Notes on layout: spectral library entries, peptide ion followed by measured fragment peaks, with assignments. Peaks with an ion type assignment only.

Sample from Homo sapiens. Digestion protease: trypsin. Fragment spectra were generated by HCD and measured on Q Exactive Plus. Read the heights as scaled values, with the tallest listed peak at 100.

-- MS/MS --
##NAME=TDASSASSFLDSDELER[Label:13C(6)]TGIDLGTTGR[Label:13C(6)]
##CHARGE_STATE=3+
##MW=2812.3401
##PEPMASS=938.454
1141.075 100% (y21++)
217.082 66% (b2+)
1097.560 64% (y20++)
1176.592 54% (y22++)
1220.110 52% (y23++)
866.450 51% (y16++)
1054.042 44% (y19++)
980.504 44% (y18++)
610.363 43% (y6+)
1263.628 43% (y24++)
923.964 32% (y17++)
288.119 31% (b3+)
765.419 25% (y14++)
1299.148 15% (y25++)
357.140 12% (b4-H2O+)
228.098 10% (ASS-H2O internal)
375.151 9% (b4+)
515.212 9% (b6-H2O+)
444.175 9% (b5-H2O+)
1132.559 8% (y21-NH3++)
700.892 7% (y13++)
1211.102 7% (y23-H2O++)
579.833 7% (y11++)
1167.575 7% (y22-H2O++)
1132.075 5% (y21-H2O++)
533.220 5% (b6+)
1088.553 5% (y20-H2O++)
497.282 5% (y5+)
895.497 4% (y9+)
246.109 4% (ASS internal)
256.094 4% (DAS-H2O internal)
270.108 4% (b3-H2O+)
462.186 4% (b5+)
725.389 3% (y7+)
1290.123 3% (y25-H2O++)
996.551 3% (y10+)
274.104 3% (DAS internal)
822.934 3% (y15++)
602.248 3% (b7-H2O+)
644.357 2% (y12++)
972.004 2% (y18-NH3++)
199.071 2% (b2-H2O+)
620.257 2% (b7+)
Match confidence: 0.99

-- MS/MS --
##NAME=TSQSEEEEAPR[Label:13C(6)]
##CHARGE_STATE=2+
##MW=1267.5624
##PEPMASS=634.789
952.433 100% (y8+)
736.352 43% (y6+)
531.741 39% (y9-H2O++)
865.401 35% (y7+)
278.192 32% (y2+)
161.093 32% (a2+)
607.315 31% (y5+)
349.231 24% (y3+)
1063.471 21% (y9-NH3+)
216.098 18% (SQ internal)
478.270 18% (y4+)
189.086 17% (b2+)
171.076 17% (b2-H2O+)
1080.507 16% (y9+)
299.138 16% (b3-H2O+)
261.162 9% (y2-NH3+)
404.182 8% (b4+)
Match confidence: 0.99

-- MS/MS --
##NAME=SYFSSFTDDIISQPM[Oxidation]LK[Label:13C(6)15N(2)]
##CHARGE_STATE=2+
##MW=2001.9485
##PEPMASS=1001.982
512.300 100% (y4+)
223.108 70% (a2+)
251.103 55% (b2+)
727.391 42% (y6+)
448.302 39% (y4-CH4SO+)
840.478 24% (y7+)
398.172 21% (b3+)
1284.651 21% (y11+)
477.292 18% (y8++)
663.395 17% (y6-CH4SO+)
235.108 15% (FS internal)
245.097 15% (PM[Oxidation] internal)
1183.606 15% (y10+)
1431.727 15% (y12+)
1220.662 14% (y11-CH4SO+)
1519.769 13% (y13+ isotope)
1605.815 10% (y14+)
953.574 10% (y8+)
1518.774 9% (y13+)
1068.597 9% (y9+)
380.164 9% (b3-H2O+)
207.114 9% (FS-CO internal)
358.181 8% (PM[Oxidation]L internal)
623.344 8% (y5-NH3+)
467.195 8% (b4-H2O+)
554.231 7% (b5-H2O+)
175.072 6% (SS internal)
268.213 5% (y2+)
640.366 5% (y5+)
311.139 5% (YF internal)
249.125 5% (FT internal)
701.302 5% (b6-H2O+)
217.100 5% (PM[Oxidation]-CO internal)
226.120 4% (QP internal)
1050.411 4% (b9+)
155.128 4% (y1+)
201.124 4% (IS internal)
485.204 4% (b4+)
364.154 4% (FTD internal)
283.144 3% (YF-CO internal)
494.290 3% (y4-H2O+)
332.113 3% (TDD internal)
Match confidence: 0.99

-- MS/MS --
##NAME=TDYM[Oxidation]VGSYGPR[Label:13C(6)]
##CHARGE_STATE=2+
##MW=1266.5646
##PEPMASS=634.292
642.331 100% (y6+)
741.399 81% (y7+)
136.076 69% (Y immonium)
824.436 26% (y8-CH4SO+)
380.145 26% (b3+)
217.082 24% (b2+)
888.435 22% (y8+)
311.106 16% (YM[Oxidation] internal)
527.181 15% (b4+)
987.497 14% (y9-CH4SO+)
602.293 13% (precursor-CH4SO++)
494.254 12% (y9-CH4SO++)
585.310 12% (y5+)
189.087 10% (a2+)
335.214 9% (y3+)
362.135 8% (b3-H2O+)
498.276 8% (y4+)
1051.496 8% (y9+)
318.186 6% (y3-NH3+)
261.166 5% (y2-NH3+)
251.104 5% (SY internal)
426.134 4% (DYM[Oxidation] internal)
526.252 4% (y9++)
625.304 4% (y6-NH3+)
509.167 3% (b4-H2O+)
278.192 3% (y2+)
412.720 3% (y8-CH4SO++)
463.183 3% (b4-CH4SO+)
410.176 3% (YM[Oxidation]V internal)
181.139 3% (y1+)
481.249 3% (y4-NH3+)
624.318 3% (y6-H2O+)
444.722 2% (y8++)
1166.517 2% (y10+)
562.254 2% (b5-CH4SO+)
723.383 2% (y7-H2O+)
157.098 2% (VG internal)
724.375 2% (y7-NH3+)
352.151 1% (a3+)
279.097 1% (DY internal)
Match confidence: 0.99